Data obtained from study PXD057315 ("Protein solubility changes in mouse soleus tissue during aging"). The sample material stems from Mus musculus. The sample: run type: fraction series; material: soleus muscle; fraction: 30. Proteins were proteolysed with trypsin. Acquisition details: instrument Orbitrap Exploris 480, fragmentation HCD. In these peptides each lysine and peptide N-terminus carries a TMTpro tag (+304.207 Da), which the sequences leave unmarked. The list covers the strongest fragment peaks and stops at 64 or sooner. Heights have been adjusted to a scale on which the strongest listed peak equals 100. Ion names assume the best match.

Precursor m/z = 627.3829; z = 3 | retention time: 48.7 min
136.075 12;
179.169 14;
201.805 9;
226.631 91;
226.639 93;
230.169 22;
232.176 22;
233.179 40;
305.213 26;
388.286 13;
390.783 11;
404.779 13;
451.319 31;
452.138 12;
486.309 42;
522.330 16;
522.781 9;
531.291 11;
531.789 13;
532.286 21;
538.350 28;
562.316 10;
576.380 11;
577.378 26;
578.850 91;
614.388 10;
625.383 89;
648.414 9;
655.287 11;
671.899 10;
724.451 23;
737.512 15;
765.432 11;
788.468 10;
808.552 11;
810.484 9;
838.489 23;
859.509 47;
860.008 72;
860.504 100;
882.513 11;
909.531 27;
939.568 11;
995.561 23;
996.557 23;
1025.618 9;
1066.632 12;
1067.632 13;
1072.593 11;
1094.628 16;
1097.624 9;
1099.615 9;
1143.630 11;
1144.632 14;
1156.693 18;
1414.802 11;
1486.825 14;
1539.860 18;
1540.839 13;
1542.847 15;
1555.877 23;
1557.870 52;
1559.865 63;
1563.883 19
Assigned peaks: 136.075 -> imm Y, 305.213 -> whole tag, 404.779 -> b2^2, 451.319 -> y1, 486.309 -> b3^2, 538.350 -> y2, 578.850 -> b5^2, 625.383 -> y3, 671.899 -> b7^2, 724.451 -> y4, 737.512 -> b1, 808.552 -> b2, 838.489 -> y5, 909.531 -> y6, 1025.618 -> b4-17, 1072.593 -> y7, 1143.630 -> y8, 1144.632 -> y8 isotope, 1156.693 -> b5
Peptide candidates: {"KAYANVSSK": 0.99}
Molecular formula: C66[13C]21H145N15[15N]6O23
Monoisotopic mass: 1879.1349 Da
Matched intensity: 32%
From protein: Titin (Ttn, A2ASS6)
Observed mass: 1879.127 Da
Residues the ladder does not order: none